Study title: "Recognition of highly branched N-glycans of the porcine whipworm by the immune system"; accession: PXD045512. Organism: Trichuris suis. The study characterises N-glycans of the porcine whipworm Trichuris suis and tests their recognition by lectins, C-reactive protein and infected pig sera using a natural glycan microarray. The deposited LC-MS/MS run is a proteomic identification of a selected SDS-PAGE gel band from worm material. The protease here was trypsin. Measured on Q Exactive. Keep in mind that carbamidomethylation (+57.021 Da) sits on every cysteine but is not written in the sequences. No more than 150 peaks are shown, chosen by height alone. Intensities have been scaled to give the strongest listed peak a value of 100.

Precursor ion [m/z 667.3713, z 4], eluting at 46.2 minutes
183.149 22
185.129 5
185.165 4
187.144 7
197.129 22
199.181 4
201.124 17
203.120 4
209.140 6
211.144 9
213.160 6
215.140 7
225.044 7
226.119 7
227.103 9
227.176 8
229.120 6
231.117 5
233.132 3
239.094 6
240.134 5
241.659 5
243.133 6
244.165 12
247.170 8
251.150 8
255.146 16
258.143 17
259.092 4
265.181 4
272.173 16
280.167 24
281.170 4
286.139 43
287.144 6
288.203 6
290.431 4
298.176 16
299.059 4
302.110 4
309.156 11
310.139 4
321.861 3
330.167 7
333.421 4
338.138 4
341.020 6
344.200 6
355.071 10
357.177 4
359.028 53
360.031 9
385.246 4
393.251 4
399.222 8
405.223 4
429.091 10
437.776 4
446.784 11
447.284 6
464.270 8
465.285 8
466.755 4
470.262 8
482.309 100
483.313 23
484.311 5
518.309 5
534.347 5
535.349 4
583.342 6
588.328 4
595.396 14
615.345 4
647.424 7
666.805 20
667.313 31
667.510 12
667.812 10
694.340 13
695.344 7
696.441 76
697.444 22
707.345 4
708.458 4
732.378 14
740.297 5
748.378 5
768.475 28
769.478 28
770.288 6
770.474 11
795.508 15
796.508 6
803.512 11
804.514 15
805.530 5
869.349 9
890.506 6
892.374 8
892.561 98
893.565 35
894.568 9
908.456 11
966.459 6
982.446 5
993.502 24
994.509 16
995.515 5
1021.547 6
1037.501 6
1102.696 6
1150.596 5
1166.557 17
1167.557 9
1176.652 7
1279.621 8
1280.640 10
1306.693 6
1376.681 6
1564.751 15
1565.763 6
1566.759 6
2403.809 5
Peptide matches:
* DGLIALIVHNEMEEPLPVTIPLPR, probability 0.99
Modified residues: none
Precursor mass error: +1.8 ppm
Explained intensity: 52%
Backbone bonds with an ion: 13 of 23
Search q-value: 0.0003
Order not shown by the fragments: D1-L3, H9-E11, P15-L16, P17-T19, P21-L22, P23-R24
Interpreted peaks: {"183.149": "PL-CO internal", "185.129": "IA internal", "185.165": "IV-CO internal", "187.144": "TI-CO internal", "197.129": "PV internal", "199.181": "LI-CO internal", "201.124": "VT internal", "211.144": "PL internal", "213.160": "IV internal", "215.140": "TI internal", "227.103": "EP internal", "227.176": "LI internal", "241.659": "y4++", "255.146": "y2-NH3", "258.143": "a3", "259.092": "EE internal", "272.173": "y2", "280.167": "PVT-H2O internal", "281.170": "PVT-H2O internal isotope", "286.139": "b3", "287.144": "b3 isotope", "298.176": "PVT internal", "399.222": "b4", "437.776": "y8-H2O++", "446.784": "y8++", "447.284": "y8++ isotope", "465.285": "y4-NH3", "470.262": "b5", "482.309": "y4", "483.313": "y4 isotope", "583.342": "b6", "588.328": "b11++", "595.396": "y5", "696.441": "b7", "697.444": "b7 isotope", "795.508": "b8", "796.508": "b8 isotope", "892.561": "y8", "893.565": "y8 isotope", "894.568": "y8 2nd isotope", "1102.696": "y10", "1306.693": "b12", "1564.751": "b14", "1565.763": "b14 isotope", "1566.759": "b14 2nd isotope"}